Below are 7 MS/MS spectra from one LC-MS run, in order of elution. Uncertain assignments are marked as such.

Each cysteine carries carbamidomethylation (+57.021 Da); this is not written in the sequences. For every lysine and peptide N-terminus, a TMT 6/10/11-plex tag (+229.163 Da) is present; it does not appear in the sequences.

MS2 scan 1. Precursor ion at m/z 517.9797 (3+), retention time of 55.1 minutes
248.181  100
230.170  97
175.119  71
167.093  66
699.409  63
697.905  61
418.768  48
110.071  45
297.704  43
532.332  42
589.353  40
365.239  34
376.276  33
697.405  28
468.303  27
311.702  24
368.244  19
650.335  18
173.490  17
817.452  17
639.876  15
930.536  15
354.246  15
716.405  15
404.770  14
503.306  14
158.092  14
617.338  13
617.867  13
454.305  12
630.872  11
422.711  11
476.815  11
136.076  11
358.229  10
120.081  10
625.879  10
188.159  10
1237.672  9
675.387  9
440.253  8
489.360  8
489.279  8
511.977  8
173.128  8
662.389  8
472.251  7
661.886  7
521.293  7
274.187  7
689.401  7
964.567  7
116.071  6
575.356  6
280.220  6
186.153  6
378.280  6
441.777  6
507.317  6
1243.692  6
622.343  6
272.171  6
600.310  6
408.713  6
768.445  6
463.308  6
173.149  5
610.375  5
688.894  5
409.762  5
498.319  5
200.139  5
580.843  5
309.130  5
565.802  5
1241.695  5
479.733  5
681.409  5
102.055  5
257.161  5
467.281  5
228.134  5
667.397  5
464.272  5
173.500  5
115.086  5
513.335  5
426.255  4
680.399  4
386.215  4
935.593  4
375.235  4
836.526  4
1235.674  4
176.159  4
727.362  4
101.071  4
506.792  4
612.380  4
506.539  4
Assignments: none made
Interpretation: unassigned

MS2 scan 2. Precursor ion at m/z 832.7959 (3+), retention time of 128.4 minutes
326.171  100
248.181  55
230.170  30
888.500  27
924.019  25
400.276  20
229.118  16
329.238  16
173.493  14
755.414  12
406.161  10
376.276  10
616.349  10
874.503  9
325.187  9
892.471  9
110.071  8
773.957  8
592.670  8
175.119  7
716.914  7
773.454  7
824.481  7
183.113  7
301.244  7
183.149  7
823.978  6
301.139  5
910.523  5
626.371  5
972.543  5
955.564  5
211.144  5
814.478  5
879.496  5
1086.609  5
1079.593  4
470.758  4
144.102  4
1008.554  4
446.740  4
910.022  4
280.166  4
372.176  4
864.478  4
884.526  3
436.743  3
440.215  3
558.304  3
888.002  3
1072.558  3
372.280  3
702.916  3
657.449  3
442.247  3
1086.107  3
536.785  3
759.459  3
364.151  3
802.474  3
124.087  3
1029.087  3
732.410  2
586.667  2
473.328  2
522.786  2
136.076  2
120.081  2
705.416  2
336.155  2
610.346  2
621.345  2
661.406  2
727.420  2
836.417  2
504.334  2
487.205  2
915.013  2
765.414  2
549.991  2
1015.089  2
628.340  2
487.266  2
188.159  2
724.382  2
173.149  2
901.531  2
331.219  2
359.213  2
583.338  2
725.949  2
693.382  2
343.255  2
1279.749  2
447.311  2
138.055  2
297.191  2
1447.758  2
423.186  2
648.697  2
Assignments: none made
Interpretation: unassigned

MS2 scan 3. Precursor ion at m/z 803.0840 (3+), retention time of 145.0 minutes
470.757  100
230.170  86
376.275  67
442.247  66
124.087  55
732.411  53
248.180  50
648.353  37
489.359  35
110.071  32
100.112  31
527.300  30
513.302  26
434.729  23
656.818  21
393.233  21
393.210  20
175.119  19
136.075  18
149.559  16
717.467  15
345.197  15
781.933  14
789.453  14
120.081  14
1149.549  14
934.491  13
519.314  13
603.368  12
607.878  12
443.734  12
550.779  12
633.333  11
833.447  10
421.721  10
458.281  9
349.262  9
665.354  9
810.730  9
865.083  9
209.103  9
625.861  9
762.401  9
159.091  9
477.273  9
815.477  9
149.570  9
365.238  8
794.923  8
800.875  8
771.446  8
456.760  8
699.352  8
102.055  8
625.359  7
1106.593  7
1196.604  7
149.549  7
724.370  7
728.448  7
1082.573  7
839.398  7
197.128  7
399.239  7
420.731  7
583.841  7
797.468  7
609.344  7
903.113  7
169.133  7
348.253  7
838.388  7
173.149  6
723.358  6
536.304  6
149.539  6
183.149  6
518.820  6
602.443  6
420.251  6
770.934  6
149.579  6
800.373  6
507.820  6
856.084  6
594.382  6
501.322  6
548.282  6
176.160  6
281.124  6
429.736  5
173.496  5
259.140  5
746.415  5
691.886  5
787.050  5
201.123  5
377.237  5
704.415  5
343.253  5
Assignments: none made
Interpretation: no confident match

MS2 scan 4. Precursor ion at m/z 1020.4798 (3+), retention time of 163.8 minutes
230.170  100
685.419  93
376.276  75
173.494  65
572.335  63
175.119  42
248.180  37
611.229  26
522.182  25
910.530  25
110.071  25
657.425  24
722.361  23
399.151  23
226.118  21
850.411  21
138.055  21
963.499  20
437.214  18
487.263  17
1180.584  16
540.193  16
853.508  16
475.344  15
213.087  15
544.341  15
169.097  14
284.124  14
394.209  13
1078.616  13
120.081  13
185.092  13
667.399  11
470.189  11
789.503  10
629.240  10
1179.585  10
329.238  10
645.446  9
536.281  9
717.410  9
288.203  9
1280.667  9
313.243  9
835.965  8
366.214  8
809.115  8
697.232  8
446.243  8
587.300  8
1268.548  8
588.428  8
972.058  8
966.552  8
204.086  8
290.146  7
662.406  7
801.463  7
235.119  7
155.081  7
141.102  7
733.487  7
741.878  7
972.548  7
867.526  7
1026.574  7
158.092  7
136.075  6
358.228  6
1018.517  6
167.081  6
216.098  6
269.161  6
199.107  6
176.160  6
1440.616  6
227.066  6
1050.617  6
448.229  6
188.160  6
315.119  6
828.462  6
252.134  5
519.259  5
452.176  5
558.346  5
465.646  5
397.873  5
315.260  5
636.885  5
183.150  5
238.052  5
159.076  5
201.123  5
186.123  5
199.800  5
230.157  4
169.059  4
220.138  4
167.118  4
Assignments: none made
Interpretation: no reliable match

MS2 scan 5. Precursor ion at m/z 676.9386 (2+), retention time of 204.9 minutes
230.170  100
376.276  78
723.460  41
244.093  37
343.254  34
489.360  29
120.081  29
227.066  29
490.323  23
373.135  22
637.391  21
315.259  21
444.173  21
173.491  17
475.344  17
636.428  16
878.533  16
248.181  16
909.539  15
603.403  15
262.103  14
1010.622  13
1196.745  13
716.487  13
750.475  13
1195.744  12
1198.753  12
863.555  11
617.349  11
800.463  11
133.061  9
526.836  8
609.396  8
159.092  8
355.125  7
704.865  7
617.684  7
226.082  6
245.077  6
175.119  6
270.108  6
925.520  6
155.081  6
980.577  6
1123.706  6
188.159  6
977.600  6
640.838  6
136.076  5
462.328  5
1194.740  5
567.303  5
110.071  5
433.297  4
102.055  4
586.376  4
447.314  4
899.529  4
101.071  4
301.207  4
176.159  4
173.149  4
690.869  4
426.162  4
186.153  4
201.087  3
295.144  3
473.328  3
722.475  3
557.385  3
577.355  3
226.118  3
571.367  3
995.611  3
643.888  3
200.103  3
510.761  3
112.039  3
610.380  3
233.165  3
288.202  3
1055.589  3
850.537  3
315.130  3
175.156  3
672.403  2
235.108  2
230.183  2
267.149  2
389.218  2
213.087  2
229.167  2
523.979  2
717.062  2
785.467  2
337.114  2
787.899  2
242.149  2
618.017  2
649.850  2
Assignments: 376.276 [y1 +K], 475.344 [y2 +V], 603.403 [y3 +Q], 716.487 [y4 +L], 863.555 [y5 +F], 1010.622 [y6 +F], 343.254 [b1 +L], 490.323 [b2 +F], 637.391 [b3 +F], 750.475 [b4 +L], 878.533 [b5 +Q], 977.600 [b6 +V], 586.376 [y3-17], 315.259 [a1], 462.328 [a2], 609.396 [a3], 722.475 [a4], 850.537 [a5], 389.218 [internal FLQ], 101.071 [immonium Q], 120.081 [immonium F], 230.170 [intact tag]
Interpretation: LFFLQVK
Chance of being right: 85%
Chemical formula: C62[13C]8H111N11[15N]2O13

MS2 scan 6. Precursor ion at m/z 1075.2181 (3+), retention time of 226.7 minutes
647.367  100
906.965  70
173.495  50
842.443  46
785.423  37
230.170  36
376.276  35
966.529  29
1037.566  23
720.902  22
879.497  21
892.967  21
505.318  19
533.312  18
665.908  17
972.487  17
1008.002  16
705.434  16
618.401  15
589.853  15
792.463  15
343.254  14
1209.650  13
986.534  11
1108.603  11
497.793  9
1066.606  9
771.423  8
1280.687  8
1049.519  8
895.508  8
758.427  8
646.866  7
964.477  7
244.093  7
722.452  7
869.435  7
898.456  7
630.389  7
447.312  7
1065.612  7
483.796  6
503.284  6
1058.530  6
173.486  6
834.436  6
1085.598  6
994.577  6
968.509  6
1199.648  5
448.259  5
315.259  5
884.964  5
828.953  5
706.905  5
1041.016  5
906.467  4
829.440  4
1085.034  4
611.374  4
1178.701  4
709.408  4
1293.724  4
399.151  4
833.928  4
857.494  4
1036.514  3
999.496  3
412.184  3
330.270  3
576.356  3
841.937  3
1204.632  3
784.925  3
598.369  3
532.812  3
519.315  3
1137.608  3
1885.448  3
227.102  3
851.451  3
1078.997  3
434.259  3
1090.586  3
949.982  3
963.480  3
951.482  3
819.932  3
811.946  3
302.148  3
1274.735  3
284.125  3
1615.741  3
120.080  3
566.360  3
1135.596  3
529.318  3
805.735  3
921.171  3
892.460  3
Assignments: none made
Interpretation: unassigned

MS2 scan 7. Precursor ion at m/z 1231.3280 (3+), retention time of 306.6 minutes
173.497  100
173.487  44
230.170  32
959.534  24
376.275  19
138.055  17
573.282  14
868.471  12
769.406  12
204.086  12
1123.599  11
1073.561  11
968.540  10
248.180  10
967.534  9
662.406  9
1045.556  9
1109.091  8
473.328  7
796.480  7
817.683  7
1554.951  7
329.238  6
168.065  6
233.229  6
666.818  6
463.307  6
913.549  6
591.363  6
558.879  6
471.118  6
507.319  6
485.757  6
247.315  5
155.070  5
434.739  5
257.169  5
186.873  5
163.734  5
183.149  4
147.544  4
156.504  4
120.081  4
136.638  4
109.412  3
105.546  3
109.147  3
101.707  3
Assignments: none made
Interpretation: not identified

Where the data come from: Sample species: Sus scrofa domesticus. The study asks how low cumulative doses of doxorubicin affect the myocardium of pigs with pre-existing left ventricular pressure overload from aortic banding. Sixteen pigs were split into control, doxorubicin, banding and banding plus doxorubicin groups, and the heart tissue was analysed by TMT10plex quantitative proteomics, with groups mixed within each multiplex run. Experimental condition: strain: Large White; material: myocardial tissue. Digestion was done with trypsin. Precursors were fragmented using HCD; instrument: Orbitrap Fusion.